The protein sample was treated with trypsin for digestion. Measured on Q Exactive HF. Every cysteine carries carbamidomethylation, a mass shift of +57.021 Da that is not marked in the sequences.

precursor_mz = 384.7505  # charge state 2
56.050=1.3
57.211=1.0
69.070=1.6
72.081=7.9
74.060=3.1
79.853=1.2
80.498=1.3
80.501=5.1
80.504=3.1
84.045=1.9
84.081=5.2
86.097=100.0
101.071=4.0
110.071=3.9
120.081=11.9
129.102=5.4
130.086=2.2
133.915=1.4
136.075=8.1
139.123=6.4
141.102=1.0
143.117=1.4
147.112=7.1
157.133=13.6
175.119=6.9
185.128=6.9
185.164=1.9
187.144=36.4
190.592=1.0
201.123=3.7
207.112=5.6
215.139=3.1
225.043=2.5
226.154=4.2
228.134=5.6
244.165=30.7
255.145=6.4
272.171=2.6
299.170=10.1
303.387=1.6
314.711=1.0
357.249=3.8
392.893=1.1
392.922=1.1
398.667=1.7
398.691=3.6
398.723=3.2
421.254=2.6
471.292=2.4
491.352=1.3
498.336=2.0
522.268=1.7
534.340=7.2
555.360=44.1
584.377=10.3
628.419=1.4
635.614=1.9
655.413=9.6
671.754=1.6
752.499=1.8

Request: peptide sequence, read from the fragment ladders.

Given a precursor m/z of 384.7505 and a charge of 2+, the neutral mass equals 767.486 Da.

Reading from the C-terminal end, the y series starts at water plus a proton (19.018):
y1 147.112: +128.094 = K
y2 244.165: +97.053 = P
y3 357.249: +113.084 = L/I
y4 471.292: +114.043 = N
y5 584.377: +113.085 = L/I
y6 655.413: +71.036 = A
MH+ minus the last y ion: 113.08 = L/I

The matched sequence, LAINLPK, has a theoretical mass of 767.491 Da. Note that the steps do not separate L from I.

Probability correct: 99%
Ion assignments: 147.112: y1+, 244.165: y2+, 357.249: y3+, 471.292: y4+, 584.377: y5+, 655.413: y6+, 185.128: b2+, 129.102: y1-H2O+, 130.086: y1-NH3+, 226.154: y2-H2O+, 157.133: a2+, 228.134: IN internal, 299.170: AIN internal, 84.081: imm. K-NH3, 86.097: imm. L/I